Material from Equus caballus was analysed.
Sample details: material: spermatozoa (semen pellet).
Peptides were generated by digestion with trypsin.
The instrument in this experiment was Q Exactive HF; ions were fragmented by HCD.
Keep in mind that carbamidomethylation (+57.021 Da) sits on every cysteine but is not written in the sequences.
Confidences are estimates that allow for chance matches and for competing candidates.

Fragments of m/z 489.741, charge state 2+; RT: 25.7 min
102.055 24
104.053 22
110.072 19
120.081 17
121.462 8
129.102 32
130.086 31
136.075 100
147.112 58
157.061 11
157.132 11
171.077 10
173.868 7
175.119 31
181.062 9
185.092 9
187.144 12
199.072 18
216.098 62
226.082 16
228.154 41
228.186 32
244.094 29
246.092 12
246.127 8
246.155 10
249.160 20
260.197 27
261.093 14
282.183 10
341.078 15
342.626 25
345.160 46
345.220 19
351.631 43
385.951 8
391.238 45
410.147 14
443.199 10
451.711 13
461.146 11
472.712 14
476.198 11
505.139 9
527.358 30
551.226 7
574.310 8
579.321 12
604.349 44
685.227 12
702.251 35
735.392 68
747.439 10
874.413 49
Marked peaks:
y1 147.11
y2 260.20
y3 391.24
y5 604.35
y6 735.39
b2 244.09
y1-18 129.10
y1-17 130.09
b2-18 226.08
b6-17 702.25
a2 216.10
internal-MNV 345.16
internal-MNVM 476.20
imm E 102.06
imm M 104.05
Call: NEMNVMIK - highly likely
Modifications: none; Chemical formula: C40H71N11O13S2; Theoretical neutral mass: 977.4674 Da; Intensity explained: 43%; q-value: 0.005; Neutral mass: 977.467 Da; Residues the ladder does not order: N1-E2, N4-V5